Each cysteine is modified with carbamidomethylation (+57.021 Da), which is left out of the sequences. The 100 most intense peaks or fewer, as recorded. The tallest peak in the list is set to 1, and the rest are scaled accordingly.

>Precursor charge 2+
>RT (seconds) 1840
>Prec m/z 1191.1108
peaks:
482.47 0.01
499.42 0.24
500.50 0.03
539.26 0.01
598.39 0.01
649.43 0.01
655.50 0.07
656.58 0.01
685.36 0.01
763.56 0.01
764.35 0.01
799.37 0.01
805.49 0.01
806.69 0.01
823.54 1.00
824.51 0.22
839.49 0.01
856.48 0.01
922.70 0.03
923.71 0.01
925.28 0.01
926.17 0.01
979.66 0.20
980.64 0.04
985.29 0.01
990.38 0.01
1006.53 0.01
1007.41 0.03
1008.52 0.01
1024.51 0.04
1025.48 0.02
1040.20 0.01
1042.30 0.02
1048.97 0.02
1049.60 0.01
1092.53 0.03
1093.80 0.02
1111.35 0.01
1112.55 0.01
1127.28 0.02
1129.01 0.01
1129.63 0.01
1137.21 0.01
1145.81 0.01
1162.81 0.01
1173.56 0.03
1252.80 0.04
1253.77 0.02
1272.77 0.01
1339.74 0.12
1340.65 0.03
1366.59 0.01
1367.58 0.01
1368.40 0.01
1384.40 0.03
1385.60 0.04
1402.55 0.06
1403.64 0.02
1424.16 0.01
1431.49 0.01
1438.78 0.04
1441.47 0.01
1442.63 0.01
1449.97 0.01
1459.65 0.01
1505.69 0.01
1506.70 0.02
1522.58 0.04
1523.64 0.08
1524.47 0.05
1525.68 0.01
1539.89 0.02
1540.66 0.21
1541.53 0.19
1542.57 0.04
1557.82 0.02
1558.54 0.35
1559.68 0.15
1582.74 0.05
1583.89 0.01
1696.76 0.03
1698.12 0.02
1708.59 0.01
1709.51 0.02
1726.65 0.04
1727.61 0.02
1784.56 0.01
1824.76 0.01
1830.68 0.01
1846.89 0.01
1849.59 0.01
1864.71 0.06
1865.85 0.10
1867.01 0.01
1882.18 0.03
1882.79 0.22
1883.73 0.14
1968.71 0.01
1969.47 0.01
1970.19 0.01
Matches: {"GAGVQGSQNGSVSCIGVPAGVPGGIR": "firm, 99%"}
Share of listed intensity explained: 81%
Bond coverage: 12 of 25
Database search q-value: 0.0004
Source protein: Propanediol dehydratase large subunit (pduC, A0A1F2PG46)
Residues: 289-314
Taxon: Acetobacterium wieringae
Residues whose order the peaks leave open: G1-A2, G3-Q8, G10-S11, P18-A19, G20-V21, P22-R26
Fragment annotation: 499.42 = y5 | 500.50 = y5 M+1 | 655.50 = y7 | 656.58 = y7 M+1 | 823.54 = y9 | 824.51 = y9 M+1 | 922.70 = y10 | 923.71 = y10 M+1 | 979.66 = y11 | 980.64 = y11 M+1 | 1024.51 = b12-H2O | 1042.30 = b12 | 1092.53 = y12 | 1127.28 = y24++ | 1252.80 = y13 | 1253.77 = y13 M+1 | 1339.74 = y14 | 1340.65 = y14 M+1 | 1385.60 = b15-NH3 | 1402.55 = b15 | 1403.64 = b15 M+1 | 1438.78 = y15 | 1540.66 = b17-H2O | 1541.53 = b17-H2O M+1 | 1558.54 = b17 | 1559.68 = b17 M+1 | 1582.74 = y17 | 1583.89 = y17 M+1 | 1696.76 = y18 | 1726.65 = b19 | 1727.61 = b19 M+1 | 1864.71 = b21-H2O | 1865.85 = b21-NH3 | 1867.01 = b21-NH3 M+1 | 1882.79 = b21 | 1883.73 = b21 M+1

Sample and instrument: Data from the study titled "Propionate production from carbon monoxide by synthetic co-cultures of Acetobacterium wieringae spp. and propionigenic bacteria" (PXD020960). Species listed for the study: Acetobacterium wieringae and Anaerotignum neopropionicum DSM 3847. Cell pellets lysed in SDS buffer with sonication; 60 µg protein run shortly on SDS-PAGE, lane cut into four slices, reduced, alkylated, in-gel trypsin digested, C18 cleanup; nanoLC C18 reversed phase, LTQ-Orbitrap XL positive mode, data-dependent CID MS/MS, label-free quantitation. The sample: strain: Acetobacterium wieringae strain JM + Anaerotignum neopropionicum DSM 3847; material: cell pellet; treatment: carbon monoxide with 20 mM acetate; medium: basal medium with 1 mM formate, 0.1 g/L yeast extract, 20 mM acetate, CO/N2/CO2 (50:30:20) headspace; time: day 15; extract: SDS lysate, in-gel trypsin digest; fraction: gel slice 2. The proteins had been digested by trypsin. Ion dissociation was performed by CID. Fragments were measured at unit resolution, so match them within 0.5 m/z.